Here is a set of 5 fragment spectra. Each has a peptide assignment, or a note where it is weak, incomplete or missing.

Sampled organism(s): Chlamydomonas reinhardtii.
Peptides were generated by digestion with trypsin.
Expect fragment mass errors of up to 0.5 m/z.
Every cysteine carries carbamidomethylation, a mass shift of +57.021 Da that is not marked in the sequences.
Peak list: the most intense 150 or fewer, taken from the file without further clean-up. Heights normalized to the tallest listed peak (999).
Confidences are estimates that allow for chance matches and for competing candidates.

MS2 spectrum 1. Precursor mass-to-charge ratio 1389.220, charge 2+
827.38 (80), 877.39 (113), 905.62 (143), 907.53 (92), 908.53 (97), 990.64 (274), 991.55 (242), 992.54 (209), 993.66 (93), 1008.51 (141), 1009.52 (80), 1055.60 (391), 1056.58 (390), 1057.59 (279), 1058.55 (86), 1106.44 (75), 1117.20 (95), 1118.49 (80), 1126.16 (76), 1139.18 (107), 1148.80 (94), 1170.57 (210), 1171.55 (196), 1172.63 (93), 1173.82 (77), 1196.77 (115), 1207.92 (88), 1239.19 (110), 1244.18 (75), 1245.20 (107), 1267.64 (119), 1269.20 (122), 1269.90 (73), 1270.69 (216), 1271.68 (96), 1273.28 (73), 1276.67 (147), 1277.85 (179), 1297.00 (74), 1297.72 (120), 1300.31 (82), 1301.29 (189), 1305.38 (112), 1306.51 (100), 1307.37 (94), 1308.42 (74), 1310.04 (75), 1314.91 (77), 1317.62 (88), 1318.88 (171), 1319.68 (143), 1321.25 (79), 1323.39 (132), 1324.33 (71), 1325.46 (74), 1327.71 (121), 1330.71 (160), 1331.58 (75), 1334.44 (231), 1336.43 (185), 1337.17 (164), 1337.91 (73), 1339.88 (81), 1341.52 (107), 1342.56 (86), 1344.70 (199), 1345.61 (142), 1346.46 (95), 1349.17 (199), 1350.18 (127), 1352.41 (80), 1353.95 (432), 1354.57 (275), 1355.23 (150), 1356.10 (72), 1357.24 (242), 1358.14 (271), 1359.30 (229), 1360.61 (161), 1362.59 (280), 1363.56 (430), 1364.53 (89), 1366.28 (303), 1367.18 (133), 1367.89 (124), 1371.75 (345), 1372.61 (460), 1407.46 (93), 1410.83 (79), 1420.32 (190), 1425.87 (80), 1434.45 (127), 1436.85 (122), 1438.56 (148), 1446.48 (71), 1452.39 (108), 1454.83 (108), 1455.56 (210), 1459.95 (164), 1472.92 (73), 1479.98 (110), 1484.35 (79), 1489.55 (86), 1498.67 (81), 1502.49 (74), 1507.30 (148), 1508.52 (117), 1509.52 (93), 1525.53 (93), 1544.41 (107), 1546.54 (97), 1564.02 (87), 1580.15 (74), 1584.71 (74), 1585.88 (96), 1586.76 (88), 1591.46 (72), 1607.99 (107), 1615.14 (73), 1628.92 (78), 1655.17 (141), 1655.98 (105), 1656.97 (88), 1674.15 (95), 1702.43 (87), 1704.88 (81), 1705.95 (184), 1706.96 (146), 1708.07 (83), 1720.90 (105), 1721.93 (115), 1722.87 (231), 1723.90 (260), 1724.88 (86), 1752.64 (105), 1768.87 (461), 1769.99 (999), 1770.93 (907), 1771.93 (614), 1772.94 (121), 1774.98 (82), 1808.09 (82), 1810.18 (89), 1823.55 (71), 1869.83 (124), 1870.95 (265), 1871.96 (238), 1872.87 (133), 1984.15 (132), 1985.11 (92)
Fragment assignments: 1769.99 y16 | 1770.93 y16 iso1 | 990.64 b9-H2O | 1870.95 y17 | 1871.96 y17 iso1 | 1270.69 y11 | 1008.51 b9 | 1984.15 y18 | 1454.83 y13 | 1271.68 y11 iso1 | 1585.88 y14 | 907.53 b8 | 1985.11 y18 iso1 | 1586.76 y14 iso1 | 1009.52 b9 iso1
Peptide call: YPLADYALTPSMAIVDPQLVLN(+0.98)M(+15.99)PK
Confidence in the match: very low, 35%
Other possibilities: YPLADYALTPSMAIVDPQ(+0.98)LVLNM(+15.99)PK [very low, 10%]

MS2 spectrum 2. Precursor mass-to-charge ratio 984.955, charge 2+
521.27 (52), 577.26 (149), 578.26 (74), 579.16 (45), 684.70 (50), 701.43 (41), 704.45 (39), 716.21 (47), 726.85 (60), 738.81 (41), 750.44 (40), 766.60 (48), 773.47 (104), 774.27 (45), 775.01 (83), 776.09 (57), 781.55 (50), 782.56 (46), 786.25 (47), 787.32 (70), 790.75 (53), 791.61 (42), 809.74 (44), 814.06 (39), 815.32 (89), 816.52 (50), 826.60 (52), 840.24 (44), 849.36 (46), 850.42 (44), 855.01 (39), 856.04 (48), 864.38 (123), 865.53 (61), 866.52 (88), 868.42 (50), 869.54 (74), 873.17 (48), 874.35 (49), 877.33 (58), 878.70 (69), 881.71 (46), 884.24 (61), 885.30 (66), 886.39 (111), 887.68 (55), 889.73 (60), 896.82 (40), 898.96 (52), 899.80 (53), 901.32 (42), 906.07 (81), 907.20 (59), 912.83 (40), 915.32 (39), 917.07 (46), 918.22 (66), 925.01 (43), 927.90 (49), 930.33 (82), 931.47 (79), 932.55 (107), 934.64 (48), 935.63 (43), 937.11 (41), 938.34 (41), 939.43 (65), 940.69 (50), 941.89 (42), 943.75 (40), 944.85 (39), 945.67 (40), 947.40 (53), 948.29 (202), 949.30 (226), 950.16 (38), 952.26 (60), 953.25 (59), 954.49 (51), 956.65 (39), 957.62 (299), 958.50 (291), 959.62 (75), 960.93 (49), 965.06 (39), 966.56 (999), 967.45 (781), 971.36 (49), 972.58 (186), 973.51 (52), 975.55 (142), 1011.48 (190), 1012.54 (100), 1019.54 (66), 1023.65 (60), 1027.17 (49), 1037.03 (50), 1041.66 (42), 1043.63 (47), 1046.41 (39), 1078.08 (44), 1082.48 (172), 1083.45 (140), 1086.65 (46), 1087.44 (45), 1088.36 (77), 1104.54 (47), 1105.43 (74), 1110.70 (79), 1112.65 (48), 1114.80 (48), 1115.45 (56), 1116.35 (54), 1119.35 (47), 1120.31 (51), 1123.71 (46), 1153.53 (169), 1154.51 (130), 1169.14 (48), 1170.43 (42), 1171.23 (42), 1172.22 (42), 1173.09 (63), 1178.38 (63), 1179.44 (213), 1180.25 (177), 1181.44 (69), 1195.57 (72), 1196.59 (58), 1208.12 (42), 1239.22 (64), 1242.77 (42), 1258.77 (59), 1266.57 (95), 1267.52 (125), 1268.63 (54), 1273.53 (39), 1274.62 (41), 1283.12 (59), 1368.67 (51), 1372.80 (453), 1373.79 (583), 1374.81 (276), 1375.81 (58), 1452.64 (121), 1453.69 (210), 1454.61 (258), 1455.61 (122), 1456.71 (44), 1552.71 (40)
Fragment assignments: 1454.61 y13 | 1011.48 y8 | 1082.48 y9 | 1153.53 y10 | 577.26 y10++ | 975.55 precursor-H2O++ | 1083.45 y9 iso1 | 1154.51 y10 iso1 | 864.38 y7 | 1455.61 y13 iso1 | 886.39 b9 | 1012.54 y8 iso1 | 815.32 b8 | 939.43 b10-H2O | 865.53 y7 iso1 | 521.27 y4 | 868.42 b9-H2O | 716.21 b7 | 1104.54 b11
Peptide call: ADLDVSDVAAFDEVM(+15.99)QAR picked at isotope +1
Confidence in the match: high, 99%
Modified residues: oxidation on M15
Intensity explained: 16%

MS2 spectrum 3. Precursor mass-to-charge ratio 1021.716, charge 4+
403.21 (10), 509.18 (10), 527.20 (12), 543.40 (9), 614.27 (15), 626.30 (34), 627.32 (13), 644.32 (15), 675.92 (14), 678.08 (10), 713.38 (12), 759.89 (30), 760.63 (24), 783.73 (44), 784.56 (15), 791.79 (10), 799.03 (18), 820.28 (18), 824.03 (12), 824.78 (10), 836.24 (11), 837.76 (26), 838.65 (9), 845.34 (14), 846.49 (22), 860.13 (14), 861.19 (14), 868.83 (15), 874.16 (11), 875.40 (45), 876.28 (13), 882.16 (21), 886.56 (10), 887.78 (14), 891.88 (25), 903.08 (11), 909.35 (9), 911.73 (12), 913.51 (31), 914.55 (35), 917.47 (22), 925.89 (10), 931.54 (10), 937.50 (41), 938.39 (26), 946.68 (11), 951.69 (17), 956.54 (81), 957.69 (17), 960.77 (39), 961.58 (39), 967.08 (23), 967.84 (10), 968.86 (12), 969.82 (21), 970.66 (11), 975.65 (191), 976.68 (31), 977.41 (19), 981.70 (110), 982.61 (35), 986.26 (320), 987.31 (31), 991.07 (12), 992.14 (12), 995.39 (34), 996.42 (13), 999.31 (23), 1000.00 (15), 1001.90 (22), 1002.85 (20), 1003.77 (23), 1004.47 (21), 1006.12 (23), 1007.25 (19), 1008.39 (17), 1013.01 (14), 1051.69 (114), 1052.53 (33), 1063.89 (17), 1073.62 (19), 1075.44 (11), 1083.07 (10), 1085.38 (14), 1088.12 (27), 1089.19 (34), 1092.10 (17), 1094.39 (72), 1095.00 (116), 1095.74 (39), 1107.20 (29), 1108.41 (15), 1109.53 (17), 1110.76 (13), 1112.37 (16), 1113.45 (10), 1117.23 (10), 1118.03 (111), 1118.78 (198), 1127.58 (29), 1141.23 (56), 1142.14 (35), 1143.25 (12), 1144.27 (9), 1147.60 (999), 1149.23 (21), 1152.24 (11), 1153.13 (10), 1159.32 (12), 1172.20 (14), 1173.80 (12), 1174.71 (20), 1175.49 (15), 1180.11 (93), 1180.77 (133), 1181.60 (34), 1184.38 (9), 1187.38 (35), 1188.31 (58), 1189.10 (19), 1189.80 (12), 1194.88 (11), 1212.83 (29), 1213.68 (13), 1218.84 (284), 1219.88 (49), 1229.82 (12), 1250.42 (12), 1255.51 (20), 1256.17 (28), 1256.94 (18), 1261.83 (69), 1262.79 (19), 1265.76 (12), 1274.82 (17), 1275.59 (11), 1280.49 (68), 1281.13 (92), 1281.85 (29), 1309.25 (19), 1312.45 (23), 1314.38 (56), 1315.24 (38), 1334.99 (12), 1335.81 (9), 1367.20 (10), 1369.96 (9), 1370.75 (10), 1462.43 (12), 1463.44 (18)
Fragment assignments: 1180.77 b35+++ | 1118.03 y32+++ | 1180.11 y34+++ | 956.54 y27+++ | 626.30 b7-H2O | 1107.20 y21++ | 627.32 b7-H2O iso1
Peptide call: AATGEDVSAEDLGGADLHCSTSGVTDHYAQDEAHALAIAR picked at isotope +2
Confidence in the match: fairly high, 85%
Other possibilities: AATGEDVSAEDLGGADLHCSTSGVTDHYAQ(+0.98)DEAHALAIAR picked at isotope +1 [very low, 10%]
Deamidation and a 13C precursor both add about 1 Da.
Modified residues: only the fixed ones
Intensity explained: 9%

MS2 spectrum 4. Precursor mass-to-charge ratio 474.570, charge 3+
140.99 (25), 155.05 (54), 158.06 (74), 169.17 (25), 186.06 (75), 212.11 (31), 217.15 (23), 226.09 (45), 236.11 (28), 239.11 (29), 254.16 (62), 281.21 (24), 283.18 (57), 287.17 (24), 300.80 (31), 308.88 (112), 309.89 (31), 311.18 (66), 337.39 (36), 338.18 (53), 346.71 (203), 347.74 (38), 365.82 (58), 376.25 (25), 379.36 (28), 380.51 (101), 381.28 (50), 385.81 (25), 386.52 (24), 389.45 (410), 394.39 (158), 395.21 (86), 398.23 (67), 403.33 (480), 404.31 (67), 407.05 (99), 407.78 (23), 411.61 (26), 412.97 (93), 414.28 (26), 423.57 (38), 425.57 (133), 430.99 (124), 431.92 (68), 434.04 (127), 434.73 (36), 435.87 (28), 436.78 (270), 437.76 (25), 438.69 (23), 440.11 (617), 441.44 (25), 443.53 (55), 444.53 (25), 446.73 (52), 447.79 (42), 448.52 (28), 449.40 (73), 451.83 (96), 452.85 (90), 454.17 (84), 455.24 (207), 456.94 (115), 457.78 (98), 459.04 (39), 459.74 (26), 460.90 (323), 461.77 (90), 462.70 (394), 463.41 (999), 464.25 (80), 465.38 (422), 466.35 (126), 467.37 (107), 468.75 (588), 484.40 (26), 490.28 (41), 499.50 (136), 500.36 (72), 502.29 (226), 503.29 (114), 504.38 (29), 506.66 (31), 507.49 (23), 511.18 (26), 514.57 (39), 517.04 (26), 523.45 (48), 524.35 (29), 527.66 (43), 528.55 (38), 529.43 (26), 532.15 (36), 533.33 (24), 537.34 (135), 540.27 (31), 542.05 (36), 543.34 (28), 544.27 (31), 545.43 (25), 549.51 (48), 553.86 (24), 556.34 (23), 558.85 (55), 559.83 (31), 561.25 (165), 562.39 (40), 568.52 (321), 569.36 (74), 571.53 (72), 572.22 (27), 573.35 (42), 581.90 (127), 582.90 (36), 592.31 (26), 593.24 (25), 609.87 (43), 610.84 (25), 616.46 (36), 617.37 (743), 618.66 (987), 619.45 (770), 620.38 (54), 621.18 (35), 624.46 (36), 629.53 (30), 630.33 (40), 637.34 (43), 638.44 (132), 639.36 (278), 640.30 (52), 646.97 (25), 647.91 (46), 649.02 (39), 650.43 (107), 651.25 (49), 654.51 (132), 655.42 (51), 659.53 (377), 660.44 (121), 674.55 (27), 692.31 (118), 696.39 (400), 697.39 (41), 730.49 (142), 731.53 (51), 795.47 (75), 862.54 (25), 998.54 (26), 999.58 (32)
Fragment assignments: 618.66 y11++ | 617.37 y6 | 468.75 precursor-H2O+++ | 403.33 b7++ | 460.90 b8++ | 568.52 y10++ | 436.78 y12+++ | 502.29 y5 | 346.71 b6++ | 561.25 b5 | 394.39 b7-H2O++ | 730.49 y7 | 654.51 y12++ | 638.44 b12++ | 581.90 b11++ | 692.31 b6 | 451.83 b8-H2O++ | 412.97 y11+++ | 186.06 b2 | 731.53 y7 iso1 | 562.39 b5 iso1 | 998.54 y9 | 287.17 b3
Peptide call: NATHHMIN(+0.98)GANLK
Confidence in the match: fairly high, 95%
Modified residues: deamidation on N8
Intensity explained: 34%

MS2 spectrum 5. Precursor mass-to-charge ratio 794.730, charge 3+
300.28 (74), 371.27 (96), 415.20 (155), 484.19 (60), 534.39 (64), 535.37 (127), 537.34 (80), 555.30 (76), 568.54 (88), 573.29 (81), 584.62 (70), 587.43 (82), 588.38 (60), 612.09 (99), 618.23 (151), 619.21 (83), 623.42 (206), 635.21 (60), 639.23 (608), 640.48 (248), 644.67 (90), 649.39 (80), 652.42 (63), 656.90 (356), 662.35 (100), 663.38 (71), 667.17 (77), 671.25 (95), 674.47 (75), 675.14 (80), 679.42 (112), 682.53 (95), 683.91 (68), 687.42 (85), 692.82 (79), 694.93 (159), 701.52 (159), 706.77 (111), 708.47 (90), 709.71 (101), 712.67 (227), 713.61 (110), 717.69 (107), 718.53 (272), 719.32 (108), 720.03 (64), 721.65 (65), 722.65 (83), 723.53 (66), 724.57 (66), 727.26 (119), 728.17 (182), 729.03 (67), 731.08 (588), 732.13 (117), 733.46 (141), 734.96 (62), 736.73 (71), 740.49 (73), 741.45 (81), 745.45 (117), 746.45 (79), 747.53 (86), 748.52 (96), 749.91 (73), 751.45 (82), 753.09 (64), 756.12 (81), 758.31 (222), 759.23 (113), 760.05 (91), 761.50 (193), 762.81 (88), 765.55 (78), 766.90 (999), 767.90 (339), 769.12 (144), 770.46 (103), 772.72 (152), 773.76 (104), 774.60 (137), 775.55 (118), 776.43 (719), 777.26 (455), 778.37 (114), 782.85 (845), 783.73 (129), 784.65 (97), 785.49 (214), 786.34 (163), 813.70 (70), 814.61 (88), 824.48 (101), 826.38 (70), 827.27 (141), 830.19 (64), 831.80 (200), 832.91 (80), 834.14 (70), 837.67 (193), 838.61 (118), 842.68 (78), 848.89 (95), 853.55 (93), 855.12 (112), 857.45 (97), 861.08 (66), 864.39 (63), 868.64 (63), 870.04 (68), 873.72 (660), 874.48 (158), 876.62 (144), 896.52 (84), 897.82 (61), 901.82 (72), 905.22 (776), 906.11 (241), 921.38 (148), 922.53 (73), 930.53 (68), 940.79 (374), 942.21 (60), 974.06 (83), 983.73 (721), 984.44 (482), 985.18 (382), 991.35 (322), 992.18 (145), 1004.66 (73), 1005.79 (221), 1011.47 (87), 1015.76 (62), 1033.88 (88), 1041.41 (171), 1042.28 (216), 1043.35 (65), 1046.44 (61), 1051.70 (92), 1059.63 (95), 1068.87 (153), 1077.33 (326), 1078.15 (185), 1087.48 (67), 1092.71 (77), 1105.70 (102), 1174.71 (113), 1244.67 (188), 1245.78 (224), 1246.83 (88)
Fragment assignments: 905.22 y18++ | 639.23 y12++ | 731.08 y14++ | 940.79 y19++ | 1077.33 y22++ | 991.35 y20++ | 921.38 b10 | 876.62 y17++ | 774.60 y15++ | 662.35 y6 | 682.53 y13++ | 747.53 b16++ | 573.29 b6 | 555.30 b6-H2O | 300.28 b3 | 922.53 b10 iso1 | 1087.48 b12-H2O | 484.19 b5-H2O
Peptide call: VEATTAGM(+15.99)GSPSPPGHILTLSDAR picked at isotope +1
Confidence in the match: high, 99%
Modified residues: oxidation on M8
Intensity explained: 18%